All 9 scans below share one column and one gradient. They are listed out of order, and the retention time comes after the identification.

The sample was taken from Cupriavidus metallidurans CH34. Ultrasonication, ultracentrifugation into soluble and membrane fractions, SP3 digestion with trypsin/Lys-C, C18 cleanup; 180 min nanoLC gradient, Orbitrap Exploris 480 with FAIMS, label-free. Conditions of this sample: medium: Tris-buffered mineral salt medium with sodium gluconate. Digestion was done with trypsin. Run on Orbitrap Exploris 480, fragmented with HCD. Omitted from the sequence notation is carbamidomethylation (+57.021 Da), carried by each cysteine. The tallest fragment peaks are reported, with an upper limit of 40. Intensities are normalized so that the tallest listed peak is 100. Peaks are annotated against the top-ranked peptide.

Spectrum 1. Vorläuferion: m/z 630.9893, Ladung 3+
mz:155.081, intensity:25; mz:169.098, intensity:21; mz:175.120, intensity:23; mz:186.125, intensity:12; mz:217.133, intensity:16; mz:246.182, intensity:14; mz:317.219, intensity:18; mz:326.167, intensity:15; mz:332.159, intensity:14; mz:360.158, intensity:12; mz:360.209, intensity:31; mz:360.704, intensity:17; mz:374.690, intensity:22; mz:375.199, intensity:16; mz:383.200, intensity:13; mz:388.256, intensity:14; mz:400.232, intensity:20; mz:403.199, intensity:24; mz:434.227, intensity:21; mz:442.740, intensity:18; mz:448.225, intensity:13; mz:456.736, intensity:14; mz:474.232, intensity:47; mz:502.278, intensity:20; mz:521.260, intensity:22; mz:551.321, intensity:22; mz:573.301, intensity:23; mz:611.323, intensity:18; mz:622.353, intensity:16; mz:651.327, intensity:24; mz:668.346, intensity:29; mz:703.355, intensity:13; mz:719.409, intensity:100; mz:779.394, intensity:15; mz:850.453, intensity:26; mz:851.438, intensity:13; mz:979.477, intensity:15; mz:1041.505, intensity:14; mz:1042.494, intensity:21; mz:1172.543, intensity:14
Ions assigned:
y_2	246.182
y_3	317.219
y_4	388.256
y_5	551.321
y_6	622.353
y_7	719.409
y_7++	360.209
y_8	850.453
y_9	979.477
b_3	400.232
b_5	611.323
b_6	668.346
b_7++	383.200
b_8++	456.736
b_9	1041.505
b_9++	521.260
b_10	1172.543
b_6-NH3	651.327
b_6-NH3++	326.167
b_7-NH3++	374.690
b_8-NH3++	448.225
int. GP	155.081
int. PA	169.098
int. PAY	332.159
int. PAYA	403.199
int. PAYAA	474.232
int. PAYAAV	573.301
Putative peptide: KRDPNGPFQ(deam)MPAYAAVK, probability 0.95
Recorded at 66.1 min

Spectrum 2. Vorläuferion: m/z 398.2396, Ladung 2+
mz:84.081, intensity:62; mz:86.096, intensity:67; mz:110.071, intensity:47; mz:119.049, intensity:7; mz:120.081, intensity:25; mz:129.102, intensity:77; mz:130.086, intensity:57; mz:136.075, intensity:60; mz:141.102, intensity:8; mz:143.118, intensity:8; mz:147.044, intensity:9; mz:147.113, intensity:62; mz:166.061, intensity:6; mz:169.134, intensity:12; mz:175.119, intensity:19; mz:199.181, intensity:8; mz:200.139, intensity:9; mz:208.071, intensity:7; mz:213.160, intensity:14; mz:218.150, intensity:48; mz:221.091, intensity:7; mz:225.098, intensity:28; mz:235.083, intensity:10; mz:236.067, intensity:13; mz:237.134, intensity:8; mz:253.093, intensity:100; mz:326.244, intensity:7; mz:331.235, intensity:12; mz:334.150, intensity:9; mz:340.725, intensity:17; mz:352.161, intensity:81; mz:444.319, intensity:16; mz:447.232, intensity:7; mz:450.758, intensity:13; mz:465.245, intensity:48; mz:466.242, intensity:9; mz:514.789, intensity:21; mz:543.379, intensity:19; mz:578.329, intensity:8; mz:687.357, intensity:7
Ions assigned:
y_1	147.113
y_2	218.150
y_3	331.235
y_4	444.319
y_6++	340.725
b_2	253.093
b_3	352.161
b_4	465.245
b_5	578.329
y_1-H2O	129.102
y_1-NH3	130.086
y_2-H2O	200.139
b_2-H2O	235.083
b_3-H2O	334.150
b_4-H2O	447.232
a_2	225.098
int. VL	213.160
int. HV	237.134
int. VLI	326.244
immonium K-NH3	84.081
immonium L/I	86.096
immonium H	110.071
Putative peptide: DHVLIAK, probability 0.99
Recorded at 43.7 min

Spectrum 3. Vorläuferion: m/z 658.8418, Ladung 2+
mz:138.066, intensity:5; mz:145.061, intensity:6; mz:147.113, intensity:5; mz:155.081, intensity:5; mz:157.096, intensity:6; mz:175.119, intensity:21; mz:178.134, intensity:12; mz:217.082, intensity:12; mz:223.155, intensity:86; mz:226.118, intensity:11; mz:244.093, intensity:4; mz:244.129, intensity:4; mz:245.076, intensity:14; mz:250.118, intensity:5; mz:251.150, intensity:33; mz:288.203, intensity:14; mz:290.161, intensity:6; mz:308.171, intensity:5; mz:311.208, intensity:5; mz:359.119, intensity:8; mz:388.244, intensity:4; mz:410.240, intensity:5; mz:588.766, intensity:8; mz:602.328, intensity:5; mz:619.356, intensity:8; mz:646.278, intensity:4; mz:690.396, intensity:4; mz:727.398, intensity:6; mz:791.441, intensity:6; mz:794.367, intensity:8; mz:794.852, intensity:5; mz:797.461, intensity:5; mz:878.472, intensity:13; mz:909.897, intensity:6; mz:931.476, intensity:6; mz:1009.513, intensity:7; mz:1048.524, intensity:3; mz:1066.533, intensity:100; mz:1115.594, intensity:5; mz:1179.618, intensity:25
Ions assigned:
y_1	175.119
y_5	619.356
y_6	690.396
y_7	791.441
y_8	878.472
y_9	1009.513
y_10	1066.533
y_11	1179.618
b_2	251.150
b_3	308.171
y_5-NH3	602.328
y_10-H2O	1048.524
b_3-H2O	290.161
a_2	223.155
Putative peptide: HIGMSTAPALYR, probability 0.99
Recorded at 52.4 min

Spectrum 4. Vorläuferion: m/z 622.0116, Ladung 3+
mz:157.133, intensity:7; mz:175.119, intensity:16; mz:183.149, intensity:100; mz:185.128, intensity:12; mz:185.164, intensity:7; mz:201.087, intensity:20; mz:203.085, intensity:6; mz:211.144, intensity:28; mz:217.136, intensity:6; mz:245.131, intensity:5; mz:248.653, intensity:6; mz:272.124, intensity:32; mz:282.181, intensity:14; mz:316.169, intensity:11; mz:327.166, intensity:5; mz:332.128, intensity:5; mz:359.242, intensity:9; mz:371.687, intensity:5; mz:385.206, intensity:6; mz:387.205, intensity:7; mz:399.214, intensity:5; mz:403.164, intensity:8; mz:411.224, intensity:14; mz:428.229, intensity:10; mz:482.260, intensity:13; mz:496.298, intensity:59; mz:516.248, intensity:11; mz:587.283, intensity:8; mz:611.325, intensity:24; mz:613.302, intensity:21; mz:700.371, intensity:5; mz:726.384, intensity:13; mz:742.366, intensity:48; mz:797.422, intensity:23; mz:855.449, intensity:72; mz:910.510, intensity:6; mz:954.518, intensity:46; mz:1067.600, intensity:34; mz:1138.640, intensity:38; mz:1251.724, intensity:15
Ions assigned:
y_1	175.119
y_3	359.242
y_4	496.298
y_4++	248.653
y_5	611.325
y_6	742.366
y_6++	371.687
y_7	855.449
y_7++	428.229
y_8	954.518
y_9	1067.600
y_10	1138.640
y_11	1251.724
b_2	211.144
b_3	282.181
b_4	411.224
b_5	482.260
b_6	613.302
b_7	726.384
b_8	797.422
b_9	910.510
a_2	183.149
int. IA-CO	157.133
int. IA	185.128
int. AE	201.087
int. AM	203.085
int. ML-CO	217.136
int. ML	245.131
int. AEA	272.124
int. AML	316.169
int. EAM	332.128
int. IAEA	385.206
int. AMLA	387.205
int. AEAM	403.164
Putative peptide: PIAEAMLALVLMDHALR, probability 0.99
Recorded at 173.5 min

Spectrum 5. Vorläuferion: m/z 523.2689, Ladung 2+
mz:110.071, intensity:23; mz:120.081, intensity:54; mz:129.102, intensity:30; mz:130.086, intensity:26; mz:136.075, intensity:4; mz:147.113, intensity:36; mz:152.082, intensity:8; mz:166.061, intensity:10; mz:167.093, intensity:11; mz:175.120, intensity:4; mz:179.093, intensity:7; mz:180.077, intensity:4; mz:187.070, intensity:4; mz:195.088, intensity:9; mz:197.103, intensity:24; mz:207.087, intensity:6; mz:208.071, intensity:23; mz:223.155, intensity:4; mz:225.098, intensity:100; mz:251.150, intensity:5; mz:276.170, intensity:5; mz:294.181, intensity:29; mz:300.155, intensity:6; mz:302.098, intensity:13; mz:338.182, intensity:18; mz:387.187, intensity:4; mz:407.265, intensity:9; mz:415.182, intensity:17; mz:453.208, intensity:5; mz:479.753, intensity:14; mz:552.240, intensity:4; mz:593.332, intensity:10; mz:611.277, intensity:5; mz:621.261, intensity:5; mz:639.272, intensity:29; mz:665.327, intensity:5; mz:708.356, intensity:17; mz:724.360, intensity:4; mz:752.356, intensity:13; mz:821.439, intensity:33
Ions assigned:
y_1	147.113
y_2	294.181
y_3	407.265
y_5	593.332
y_6	708.356
y_7	821.439
y_8++	479.753
b_2	225.098
b_3	338.182
b_4	453.208
b_6	639.272
b_7	752.356
y_1-H2O	129.102
y_1-NH3	130.086
y_2-H2O	276.170
b_2-H2O	207.087
b_6-H2O	621.261
a_2	197.103
a_6	611.277
a_7	724.360
int. GE	187.070
int. HL-CO	223.155
int. HL	251.150
int. GEL	300.155
int. DGE	302.098
int. LDGE	415.182
immonium H	110.071
immonium F	120.081
Putative peptide: SHLDGELFK, probability 0.99
Recorded at 66.9 min

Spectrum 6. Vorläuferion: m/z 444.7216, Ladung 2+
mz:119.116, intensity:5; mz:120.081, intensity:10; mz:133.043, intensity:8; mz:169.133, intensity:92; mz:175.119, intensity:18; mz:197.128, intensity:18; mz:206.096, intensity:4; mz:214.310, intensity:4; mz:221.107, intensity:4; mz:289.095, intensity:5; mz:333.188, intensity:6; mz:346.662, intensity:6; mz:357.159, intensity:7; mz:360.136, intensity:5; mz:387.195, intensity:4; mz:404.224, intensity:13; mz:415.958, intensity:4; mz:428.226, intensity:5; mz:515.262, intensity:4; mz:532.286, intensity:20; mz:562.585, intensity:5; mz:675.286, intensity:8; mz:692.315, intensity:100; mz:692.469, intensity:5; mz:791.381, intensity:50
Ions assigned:
y_1	175.119
y_3	333.188
y_4	404.224
y_5	532.286
y_6	692.315
y_6++	346.662
y_7	791.381
b_2	197.128
b_3	357.159
y_4-NH3	387.195
y_5-NH3	515.262
y_6-NH3	675.286
a_2	169.133
int. CQ	289.095
int. CQA	360.136
immonium C(cam)	133.043
Putative peptide: PVCQASAR, probability 0.99
Recorded at 106.6 min

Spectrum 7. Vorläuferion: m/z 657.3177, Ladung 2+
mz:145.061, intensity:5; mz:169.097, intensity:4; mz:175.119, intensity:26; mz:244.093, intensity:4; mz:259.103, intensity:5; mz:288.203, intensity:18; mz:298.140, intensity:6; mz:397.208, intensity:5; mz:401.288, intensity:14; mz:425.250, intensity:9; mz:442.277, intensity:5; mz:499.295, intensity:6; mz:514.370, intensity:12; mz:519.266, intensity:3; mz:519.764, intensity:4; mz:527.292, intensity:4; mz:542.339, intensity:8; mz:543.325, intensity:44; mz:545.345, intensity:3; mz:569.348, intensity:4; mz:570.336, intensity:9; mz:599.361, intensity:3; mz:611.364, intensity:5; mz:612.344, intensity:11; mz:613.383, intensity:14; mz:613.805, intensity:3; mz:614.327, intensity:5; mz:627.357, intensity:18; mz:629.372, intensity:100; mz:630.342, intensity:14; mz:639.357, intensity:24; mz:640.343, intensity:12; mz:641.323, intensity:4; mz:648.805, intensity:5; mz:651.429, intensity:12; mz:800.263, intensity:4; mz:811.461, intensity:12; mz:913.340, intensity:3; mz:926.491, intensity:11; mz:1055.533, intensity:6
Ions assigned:
y_1	175.119
y_2	288.203
y_3	401.288
y_4	514.370
y_5	651.429
y_6	811.461
y_7	926.491
y_8	1055.533
y_10++	613.805
b_2	145.061
b_3	259.103
b_7	800.263
b_8	913.340
y_8-H2O++	519.266
prec-NH3++	648.805
y_8-H2O++ isotope	519.764
Putative peptide: SGNEDCHIILR, probability 0.99
Recorded at 51.8 min

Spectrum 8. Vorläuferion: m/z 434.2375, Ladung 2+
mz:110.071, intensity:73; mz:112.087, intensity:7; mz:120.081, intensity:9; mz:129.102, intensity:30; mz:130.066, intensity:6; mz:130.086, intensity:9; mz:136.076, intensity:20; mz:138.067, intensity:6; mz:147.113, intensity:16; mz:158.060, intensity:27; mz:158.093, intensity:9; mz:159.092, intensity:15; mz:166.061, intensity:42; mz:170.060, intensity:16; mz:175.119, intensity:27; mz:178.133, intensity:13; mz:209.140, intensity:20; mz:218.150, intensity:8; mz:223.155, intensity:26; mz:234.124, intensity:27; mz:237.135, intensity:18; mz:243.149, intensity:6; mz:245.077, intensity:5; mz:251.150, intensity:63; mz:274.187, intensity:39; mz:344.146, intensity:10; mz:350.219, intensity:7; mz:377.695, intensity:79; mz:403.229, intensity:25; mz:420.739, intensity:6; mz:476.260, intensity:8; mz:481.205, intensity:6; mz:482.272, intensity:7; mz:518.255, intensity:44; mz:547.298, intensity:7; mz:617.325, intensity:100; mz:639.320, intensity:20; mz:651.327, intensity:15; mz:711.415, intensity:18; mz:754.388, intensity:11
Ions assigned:
y_1	175.119
y_2	274.187
y_3	403.229
y_4	518.255
y_5	617.325
y_6	754.388
y_6++	377.695
b_2	251.150
b_3	350.219
y_1-NH3	158.093
a_2	223.155
int. HV-CO	209.140
int. HV	237.135
int. DE	245.077
int. VDE	344.146
int. HVDE	481.205
immonium H	110.071
immonium R-NH3	112.087
Putative peptide: LHVDEVR, probability 0.99
Recorded at 60.8 min

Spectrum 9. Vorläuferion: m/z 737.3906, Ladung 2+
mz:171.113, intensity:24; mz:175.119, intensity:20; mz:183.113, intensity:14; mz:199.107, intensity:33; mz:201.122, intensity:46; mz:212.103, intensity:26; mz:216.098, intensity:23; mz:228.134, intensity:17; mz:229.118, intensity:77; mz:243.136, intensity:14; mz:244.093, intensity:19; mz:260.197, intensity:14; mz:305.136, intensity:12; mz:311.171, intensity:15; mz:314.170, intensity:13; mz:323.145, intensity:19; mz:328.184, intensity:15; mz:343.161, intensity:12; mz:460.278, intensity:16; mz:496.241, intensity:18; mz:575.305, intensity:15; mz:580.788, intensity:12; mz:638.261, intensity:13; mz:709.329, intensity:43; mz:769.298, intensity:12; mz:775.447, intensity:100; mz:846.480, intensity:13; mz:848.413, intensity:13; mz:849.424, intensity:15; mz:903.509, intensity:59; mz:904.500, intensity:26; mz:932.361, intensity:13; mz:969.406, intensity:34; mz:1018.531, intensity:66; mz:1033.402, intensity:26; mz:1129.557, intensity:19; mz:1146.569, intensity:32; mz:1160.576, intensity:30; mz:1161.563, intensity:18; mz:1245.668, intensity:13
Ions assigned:
y_1	175.119
y_6	775.447
y_7	846.480
y_8	903.509
y_9	1018.531
y_10	1146.569
y_11	1245.668
b_2	229.118
b_3	328.184
y_10-NH3	1129.557
a_2	201.122
int. QN(deam)-CO	216.098
int. VQ	228.134
int. QN(deam)	244.093
int. VQN(deam)	343.161
Putative peptide: VEVQN(deam)GAPVYQLR, probability 0.99
Recorded at 65.4 min